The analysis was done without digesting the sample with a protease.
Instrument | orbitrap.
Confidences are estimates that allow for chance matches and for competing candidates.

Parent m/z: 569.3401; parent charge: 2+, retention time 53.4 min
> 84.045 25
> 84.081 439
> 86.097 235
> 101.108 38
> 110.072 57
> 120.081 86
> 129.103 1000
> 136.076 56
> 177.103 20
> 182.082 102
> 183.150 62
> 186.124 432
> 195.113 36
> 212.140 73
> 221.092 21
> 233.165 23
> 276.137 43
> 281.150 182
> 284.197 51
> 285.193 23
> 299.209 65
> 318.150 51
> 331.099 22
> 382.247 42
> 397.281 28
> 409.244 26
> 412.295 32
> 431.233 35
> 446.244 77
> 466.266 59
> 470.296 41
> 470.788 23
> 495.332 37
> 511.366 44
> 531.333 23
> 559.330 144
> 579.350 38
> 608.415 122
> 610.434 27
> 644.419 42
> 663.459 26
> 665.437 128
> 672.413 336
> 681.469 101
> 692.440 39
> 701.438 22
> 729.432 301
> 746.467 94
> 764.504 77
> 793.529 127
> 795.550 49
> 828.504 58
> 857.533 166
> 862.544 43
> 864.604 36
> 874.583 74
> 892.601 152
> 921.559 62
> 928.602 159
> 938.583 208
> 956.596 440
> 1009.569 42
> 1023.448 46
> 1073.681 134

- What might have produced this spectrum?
  KM[+15.9949]AVLLGKVY
How sure: 0.99

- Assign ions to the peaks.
  182.08 = y1, 281.15 = y2, 409.24 = y3, 466.27 = y4, 579.35 = y5, 692.44 = y6, 862.54 = y8, 1009.57 = y9, 276.14 = b2, 446.24 = b4, 559.33 = b5, 672.41 = b6, 729.43 = b7, 857.53 = b8, 956.60 = b9, 212.14 = b2-64, 382.25 = b4-64, 495.33 = b5-64, 608.42 = b6-64, 665.44 = b7-64, 793.53 = b8-64, 892.60 = b9-64, 938.58 = b9-18, 470.30 = b9-17^2, 101.11 = a1, 531.33 = a5, 644.42 = a6, 701.44 = a7, 928.60 = a9, 284.20 = AVL internal, 285.19 = GKV internal, 299.21 = LGK internal, 318.15 = M[+15.9949]AV internal, 397.28 = AVLL internal, 412.30 = LLGK internal, 431.23 = M[+15.9949]AVL internal, 84.08 = immonium K-17, 86.10 = immonium L/I, 136.08 = immonium Y

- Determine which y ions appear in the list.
  y1, y2, y3, y4, y5, y6, y8 and y9.

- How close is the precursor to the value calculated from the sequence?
  The error is +2.5 ppm relative to the theoretical m/z of 569.3387.

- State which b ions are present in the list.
  b2, b4, b5, b6, b7, b8 and b9.

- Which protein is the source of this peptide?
  Kelch-like protein 24 (KLHL24, Q6TFL4), residues 401 to 410.